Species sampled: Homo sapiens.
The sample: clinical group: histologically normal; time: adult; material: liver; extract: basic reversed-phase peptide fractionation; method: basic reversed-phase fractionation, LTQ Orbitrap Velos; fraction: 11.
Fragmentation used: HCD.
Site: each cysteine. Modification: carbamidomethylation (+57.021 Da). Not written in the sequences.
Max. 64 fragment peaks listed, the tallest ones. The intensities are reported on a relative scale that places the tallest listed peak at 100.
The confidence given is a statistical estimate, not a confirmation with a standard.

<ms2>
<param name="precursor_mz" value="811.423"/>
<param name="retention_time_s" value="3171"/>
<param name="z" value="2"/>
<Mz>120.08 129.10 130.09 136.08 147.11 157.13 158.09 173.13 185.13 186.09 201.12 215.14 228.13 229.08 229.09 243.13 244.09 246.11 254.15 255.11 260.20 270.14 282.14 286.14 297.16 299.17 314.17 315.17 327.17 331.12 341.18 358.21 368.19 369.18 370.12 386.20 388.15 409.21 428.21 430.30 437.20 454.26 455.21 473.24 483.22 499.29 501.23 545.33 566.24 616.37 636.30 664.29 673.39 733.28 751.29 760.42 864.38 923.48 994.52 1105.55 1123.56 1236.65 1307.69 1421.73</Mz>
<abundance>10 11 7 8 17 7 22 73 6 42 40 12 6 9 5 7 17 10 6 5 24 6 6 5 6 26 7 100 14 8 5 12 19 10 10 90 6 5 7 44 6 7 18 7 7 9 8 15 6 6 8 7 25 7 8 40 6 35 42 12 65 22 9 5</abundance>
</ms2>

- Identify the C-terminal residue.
  That is lysine (K).

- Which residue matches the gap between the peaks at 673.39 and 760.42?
  The separation is 87.03, consistent with serine (S) at residue mass 87.03.

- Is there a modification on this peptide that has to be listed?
  Yes, the peptide has deamidation on N12.

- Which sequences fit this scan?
  1. SINAIEAYSGAN(deam)GILK (0.99)

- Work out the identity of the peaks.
  315.17 b3, 386.20 b4, 173.13 a2, 1123.56 y11, 430.30 y4, 994.52 y10, 186.09 int. NA, 760.42 y8, 201.12 b2, 923.48 y9, 299.17 int. INA, 673.39 y7, 260.20 y2, 158.09 int. NA-CO, 1236.65 y12, 368.19 b4-H2O, 244.09 int. GAN(deam), 147.11 y1, 545.33 y5, 215.14 int. IE-CO, 358.21 a4, 1105.55 y11-H2O, 129.10 y1-H2O, 369.18 b4-NH3, 1307.69 y13, 499.29 b5, 331.12 int. SGAN(deam), 136.08 immonium Y, 243.13 int. IE, 314.17 int. AIE, 428.21 int. NAIE, 157.13 int. AI-CO, 130.09 y1-NH3, 228.13 int. IN, 616.37 y6, 297.16 b3-H2O, 185.13 int. AI, 286.14 int. N(deam)GI, 1421.73 y14

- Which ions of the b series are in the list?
  b2, b3, b4 and b5.

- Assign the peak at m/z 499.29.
  At m/z 499.29 the ion is b5, which denotes the first 5 residues (SINAI), charge 1+.